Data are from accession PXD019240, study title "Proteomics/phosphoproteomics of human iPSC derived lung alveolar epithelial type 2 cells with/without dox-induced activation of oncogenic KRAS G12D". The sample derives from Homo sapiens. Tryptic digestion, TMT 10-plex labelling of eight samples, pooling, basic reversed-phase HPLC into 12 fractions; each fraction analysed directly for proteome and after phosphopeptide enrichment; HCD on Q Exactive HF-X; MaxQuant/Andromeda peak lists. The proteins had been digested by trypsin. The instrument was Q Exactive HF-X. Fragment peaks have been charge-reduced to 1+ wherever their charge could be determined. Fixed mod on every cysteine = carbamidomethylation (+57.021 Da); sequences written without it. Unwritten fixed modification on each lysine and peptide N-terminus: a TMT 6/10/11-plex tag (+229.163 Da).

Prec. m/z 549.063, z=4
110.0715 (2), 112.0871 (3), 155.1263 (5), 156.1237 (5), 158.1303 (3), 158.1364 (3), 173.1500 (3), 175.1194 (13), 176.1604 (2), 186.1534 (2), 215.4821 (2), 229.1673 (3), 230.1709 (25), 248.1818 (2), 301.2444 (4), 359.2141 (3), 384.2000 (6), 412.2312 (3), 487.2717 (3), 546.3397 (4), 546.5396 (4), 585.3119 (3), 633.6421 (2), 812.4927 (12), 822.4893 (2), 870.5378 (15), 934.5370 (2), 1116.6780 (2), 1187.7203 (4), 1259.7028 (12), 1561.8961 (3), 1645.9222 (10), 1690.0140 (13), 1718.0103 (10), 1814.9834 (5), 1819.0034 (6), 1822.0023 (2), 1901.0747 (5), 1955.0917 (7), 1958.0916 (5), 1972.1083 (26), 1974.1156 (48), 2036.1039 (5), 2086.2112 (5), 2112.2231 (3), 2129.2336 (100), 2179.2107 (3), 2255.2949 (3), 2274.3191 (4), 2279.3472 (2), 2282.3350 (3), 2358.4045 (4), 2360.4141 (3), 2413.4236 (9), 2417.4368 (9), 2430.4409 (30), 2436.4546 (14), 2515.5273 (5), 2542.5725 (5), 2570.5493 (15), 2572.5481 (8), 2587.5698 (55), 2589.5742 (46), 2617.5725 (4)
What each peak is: 175.1194 (y1 +R); 934.5370 (y6); 359.2141 (b1 +E); 487.2717 (b2 +Q); 1259.7028 (b8); 1718.0103 (b10 +TK); 412.2312 (y4-CH4SO); 870.5378 (y6-CH4SO); 1690.0140 (a10); 112.0871 (imm. R-NH3); 230.1709 (intact tag)
Hits:
* EQATGAKDTKPM[Oxidation]GR - 90%
Modified residues: oxidation on M12
Chemical formula: C84[13C]12H164N23[15N]3O29S
Calculated monoisotopic mass: 2192.2192 Da
Explained intensity: 16%
Backbone bonds with an ion: 5 of 13
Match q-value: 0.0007
Organism: Homo sapiens
Neutral mass: 2192.223 Da